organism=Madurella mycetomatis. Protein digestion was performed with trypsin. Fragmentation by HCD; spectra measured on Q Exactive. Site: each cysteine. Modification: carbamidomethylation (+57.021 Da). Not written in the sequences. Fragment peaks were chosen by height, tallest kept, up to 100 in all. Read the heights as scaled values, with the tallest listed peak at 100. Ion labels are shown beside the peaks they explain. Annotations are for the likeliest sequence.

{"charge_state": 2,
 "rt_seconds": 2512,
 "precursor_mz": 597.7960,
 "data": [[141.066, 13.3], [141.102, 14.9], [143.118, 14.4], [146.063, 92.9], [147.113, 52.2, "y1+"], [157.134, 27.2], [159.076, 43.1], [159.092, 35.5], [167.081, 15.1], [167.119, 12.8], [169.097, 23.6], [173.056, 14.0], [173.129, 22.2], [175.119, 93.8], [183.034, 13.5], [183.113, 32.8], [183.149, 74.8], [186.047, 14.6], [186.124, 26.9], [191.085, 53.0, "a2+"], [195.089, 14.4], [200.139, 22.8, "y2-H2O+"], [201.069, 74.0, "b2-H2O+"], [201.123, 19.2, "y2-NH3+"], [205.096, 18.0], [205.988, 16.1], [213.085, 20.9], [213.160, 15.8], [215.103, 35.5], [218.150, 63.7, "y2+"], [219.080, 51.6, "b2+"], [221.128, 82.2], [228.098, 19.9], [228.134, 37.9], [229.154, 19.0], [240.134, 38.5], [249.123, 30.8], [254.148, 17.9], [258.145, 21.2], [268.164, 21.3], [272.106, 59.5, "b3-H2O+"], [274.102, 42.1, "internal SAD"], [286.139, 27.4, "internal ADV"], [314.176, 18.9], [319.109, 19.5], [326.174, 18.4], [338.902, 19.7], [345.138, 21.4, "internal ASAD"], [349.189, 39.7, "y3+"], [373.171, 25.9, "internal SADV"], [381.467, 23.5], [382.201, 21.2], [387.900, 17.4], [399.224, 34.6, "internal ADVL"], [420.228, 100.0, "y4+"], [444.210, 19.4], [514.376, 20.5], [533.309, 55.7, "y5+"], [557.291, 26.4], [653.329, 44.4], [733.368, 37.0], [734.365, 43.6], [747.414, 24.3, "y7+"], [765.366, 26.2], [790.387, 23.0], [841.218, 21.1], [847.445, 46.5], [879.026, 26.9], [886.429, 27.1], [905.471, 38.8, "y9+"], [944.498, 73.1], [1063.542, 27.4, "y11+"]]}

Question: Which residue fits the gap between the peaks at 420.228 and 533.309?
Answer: The difference is 113.081, which corresponds to leucine or isoleucine (L/I), residue mass 113.084.

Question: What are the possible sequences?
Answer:
- MSASADVLAMAK (confidence 0.99)